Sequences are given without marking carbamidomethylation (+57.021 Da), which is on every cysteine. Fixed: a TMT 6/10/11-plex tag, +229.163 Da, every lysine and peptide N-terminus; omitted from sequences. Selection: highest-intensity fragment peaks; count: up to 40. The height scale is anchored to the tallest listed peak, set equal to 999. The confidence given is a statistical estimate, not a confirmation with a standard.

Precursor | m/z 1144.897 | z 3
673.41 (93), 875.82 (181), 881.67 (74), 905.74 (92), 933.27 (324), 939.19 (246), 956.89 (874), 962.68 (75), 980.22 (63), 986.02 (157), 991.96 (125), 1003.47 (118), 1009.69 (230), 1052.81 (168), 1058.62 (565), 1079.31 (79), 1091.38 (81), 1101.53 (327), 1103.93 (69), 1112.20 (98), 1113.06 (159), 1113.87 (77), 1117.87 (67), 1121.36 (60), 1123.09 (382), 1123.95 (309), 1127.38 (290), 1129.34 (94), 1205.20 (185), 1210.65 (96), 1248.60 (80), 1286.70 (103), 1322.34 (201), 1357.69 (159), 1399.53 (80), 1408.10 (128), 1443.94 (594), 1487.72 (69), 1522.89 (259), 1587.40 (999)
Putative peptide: FSHPEIVQLVSELETERNASM[Oxidation]ATASAEPGS [0.90]
PTMs: oxidation on M21
Explained intensity: 44%
Cleavages seen: 10 of 29
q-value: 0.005
Protein: 5'-deoxynucleotidase HDDC2 (Hddc2, Q3SXD3)
Measured neutral mass: 3431.669 Da
Order not shown by the fragments: F1-R17, N18-A19, P28-S30
Peaks accounted for:
673.41 93 ?
875.82 181 ?
881.67 74 ?
905.74 92 b22^3
933.27 324 ?
939.19 246 b23^3
956.89 874 ?
962.68 75 ?
980.22 63 ?
986.02 157 ?
991.96 125 b25^3
1003.47 118 ?
1009.69 230 ?
1052.81 168 ?
1058.62 565 b27^3
1079.31 79 ?
1091.38 81 ?
1101.53 327 ?
1103.93 69 ?
1112.20 98 ?
1113.06 159 b17^2
1113.87 77 ?
1117.87 67 ?
1121.36 60 ?
1123.09 382 ?
1123.95 309 ?
1127.38 290 ?
1129.34 94 ?
1205.20 185 b19^2
1210.65 96 ?
1248.60 80 b20^2
1286.70 103 ?
1322.34 201 b21^2
1357.69 159 b22^2
1399.53 80 ?
1408.10 128 ?
1443.94 594 b24^2
1487.72 69 b25^2
1522.89 259 b26^2
1587.40 999 b27^2

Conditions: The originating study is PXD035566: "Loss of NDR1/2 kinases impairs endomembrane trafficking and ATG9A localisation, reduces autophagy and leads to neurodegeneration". Origin (species): Mus musculus. Sample conditions: strain: C57BL/6J background; material: hippocampus; time: postnatal day 20; extract: total proteome (phospho-enrichment flow-through), high-pH reversed-phase fraction; tmt mix: 5 control and 5 Ndr1/2 double knockout hippocampi; fraction: high-pH fraction 4. The sample was digested using trypsin. MS2 spectra: CID, acquired on Orbitrap Eclipse. Fragment masses are of low resolution, good to about 0.5 m/z.